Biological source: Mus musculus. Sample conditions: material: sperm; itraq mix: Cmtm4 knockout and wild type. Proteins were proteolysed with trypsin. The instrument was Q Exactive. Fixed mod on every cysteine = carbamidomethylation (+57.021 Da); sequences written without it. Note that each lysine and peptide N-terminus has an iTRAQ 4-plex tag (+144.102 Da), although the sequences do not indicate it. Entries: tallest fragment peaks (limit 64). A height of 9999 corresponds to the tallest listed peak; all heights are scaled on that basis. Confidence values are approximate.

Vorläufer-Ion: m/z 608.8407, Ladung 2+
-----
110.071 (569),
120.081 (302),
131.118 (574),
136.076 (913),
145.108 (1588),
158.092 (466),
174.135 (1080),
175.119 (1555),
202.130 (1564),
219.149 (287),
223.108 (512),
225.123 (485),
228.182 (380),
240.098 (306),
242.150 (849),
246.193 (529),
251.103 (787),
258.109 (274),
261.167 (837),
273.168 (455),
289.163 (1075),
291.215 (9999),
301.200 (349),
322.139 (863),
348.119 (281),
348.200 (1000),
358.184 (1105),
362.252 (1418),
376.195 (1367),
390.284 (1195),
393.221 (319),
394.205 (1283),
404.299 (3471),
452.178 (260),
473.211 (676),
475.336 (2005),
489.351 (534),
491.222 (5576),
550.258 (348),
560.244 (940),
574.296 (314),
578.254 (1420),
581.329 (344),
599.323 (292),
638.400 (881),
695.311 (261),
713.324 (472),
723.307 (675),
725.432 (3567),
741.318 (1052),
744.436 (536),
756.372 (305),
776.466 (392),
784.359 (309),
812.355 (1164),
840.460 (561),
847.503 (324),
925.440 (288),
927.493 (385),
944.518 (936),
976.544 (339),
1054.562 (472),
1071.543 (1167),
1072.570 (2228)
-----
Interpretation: QAETLQQVR (90%)
Chemical formula: C48[13C]3H89N16[15N]O17 | Monoisotopic mass: 1215.6693 Da | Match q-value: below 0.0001 | Protein: Rab GTPase-binding effector protein 2 (Rabep2, Q91WG2) | Position in protein: 529-537 | Precursor neutral mass: 1215.667 Da
Ion assignments: 175.119: y1 +R, 744.436: y6, 944.518: y8 +AE, 273.168: b1 +Q, 574.296: b4 +AET, 158.092: y1-17, 927.493: y8-17, 145.108: intact tag